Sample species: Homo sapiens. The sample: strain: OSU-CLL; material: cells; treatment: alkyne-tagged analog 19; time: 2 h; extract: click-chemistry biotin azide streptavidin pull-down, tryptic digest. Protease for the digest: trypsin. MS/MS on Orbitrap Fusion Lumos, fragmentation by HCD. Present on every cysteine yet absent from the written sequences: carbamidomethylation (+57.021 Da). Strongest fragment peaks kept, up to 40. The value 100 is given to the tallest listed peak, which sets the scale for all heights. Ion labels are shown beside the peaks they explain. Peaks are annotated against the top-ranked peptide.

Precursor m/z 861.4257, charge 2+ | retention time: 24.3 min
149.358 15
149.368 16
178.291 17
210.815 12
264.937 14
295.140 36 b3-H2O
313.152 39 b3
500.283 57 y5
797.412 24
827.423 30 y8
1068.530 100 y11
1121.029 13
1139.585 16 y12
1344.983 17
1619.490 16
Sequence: PSQVNGAPGSPTEPAGQK (prob. 0.90)
Formula: C72H116N22O27 | Monoisotopic mass: 1720.8380 Da | Error: -0.7 ppm | Explained intensity: 66% | Bond coverage: 5 of 17 | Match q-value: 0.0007 | From protein: Myb-binding protein 1A (MYBBP1A, Q9BQG0) | Organism: Homo sapiens | Measured neutral mass: 1720.837 Da | Order taken from the database: P1-Q3, V4-G6, P8-S10, P11-E13, P14-K18